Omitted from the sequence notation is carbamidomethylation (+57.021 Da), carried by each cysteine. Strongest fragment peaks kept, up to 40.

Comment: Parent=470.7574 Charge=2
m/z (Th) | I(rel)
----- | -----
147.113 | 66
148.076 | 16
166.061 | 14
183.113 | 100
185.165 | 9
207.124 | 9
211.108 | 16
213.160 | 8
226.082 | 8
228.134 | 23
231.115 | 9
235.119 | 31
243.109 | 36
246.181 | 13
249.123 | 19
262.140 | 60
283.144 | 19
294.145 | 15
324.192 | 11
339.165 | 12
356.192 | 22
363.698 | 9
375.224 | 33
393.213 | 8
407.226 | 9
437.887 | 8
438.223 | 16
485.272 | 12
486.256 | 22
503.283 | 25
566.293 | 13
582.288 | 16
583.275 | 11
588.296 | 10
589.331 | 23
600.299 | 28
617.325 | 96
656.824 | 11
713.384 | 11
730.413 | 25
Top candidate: [-17.0265]-QVLNQIDK
Conf.: 0.99
Modifications: cyclisation to pyroglutamate on the N-terminus | Elemental formula: C41H69N11O14 | Precursor mass error: -2.4 ppm | Protein match: Alpha-2-HS-glycoprotein (Ahsg, P29699) | Measured neutral mass: 939.500 Da | Stretches of unproven order: Q1-V2
Marked peaks: y_1 147.113, y_2 262.140, y_3 375.224, y_4 503.283, y_5 617.325, y_6 730.413, b_2 211.108, b_3 324.192, b_5 566.293, y_4-H2O 485.272, y_4-NH3 486.256, y_5-NH3 600.299, y_6-NH3 713.384, a_2 183.113, internal-VL-CO 185.165, internal-VL 213.160, internal-LN 228.134, internal-NQ 243.109, internal-LNQ 356.192

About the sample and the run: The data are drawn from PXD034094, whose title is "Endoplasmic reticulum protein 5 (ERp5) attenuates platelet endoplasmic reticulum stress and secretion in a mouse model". The sample was taken from Mus musculus. Sample conditions: genotype: wild type; material: platelet releasate; treatment: thrombin 0.5 U/ml; time: 5 min; sex: male. Protease used: trypsin. Instrument: Q Exactive HF (fragmentation by HCD).